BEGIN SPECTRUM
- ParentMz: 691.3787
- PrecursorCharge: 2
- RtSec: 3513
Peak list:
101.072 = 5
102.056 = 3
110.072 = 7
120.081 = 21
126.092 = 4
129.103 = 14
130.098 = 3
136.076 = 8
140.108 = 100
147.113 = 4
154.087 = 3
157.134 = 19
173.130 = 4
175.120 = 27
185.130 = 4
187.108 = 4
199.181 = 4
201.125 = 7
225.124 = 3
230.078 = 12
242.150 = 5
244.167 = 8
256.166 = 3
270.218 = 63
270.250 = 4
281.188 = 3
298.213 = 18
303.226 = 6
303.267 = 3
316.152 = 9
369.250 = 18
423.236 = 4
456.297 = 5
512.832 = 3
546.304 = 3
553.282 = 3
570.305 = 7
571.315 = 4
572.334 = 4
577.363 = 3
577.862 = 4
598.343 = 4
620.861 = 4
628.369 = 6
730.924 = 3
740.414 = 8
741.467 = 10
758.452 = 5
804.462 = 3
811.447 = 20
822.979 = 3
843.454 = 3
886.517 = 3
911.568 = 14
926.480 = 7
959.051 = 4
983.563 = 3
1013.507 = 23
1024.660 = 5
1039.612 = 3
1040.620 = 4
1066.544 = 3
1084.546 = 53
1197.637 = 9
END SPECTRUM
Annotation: 270.218 is a2, 1084.546 is y10, 175.120 is y1, 1013.507 is y9, 120.081 is Imm-F, 811.447 is y7, 157.134 is a1, 298.213 is b2, 369.250 is b3, 1197.637 is y11, 740.414 is y6, 926.480 is y8, 570.305 is y4, 242.150 is int. AGI, 185.130 is int. LA, 571.315 is b5, 423.236 is y3, 1066.544 is y10-H2O, 553.282 is y4-NH3, 281.188 is b2-NH3
Proposed peptide: K[+56.0262]LASDAGIFFTR
Assignment confidence: very likely
Lower-ranked matches: [+56.0262]-KLASDAGIFFTR (long shot)
Calculated monoisotopic mass: 1380.7402 Da
Mass error: +1.9 ppm
Intensity explained: 50%
Bond coverage: 9 of 11
From protein: Endophilin-B2 (SH3GLB2, Q9NR46)
Organism: Homo sapiens
Precursor neutral mass: 1380.743 Da
Order taken from the database: G7-I8, F10-T11

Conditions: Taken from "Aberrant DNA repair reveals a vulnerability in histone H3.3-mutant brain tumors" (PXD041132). In terms of species, the sample is from Homo sapiens. The study asks how pediatric glioma histone H3.3 mutations (K27M, G34R, G34V) affect histone modifications alongside aberrant DNA repair. U2OS cells expressing SNAP-tagged wild-type or mutant H3.3 were extracted, and histone bands were profiled for post-translational modifications by label-free LC-MS/MS, with solvent blanks included. Experimental condition: strain: U2OS; material: cells (histone gel bands from total extract). Proteolytic enzyme: trypsin. Data were collected with HCD fragmentation on Q Exactive HF.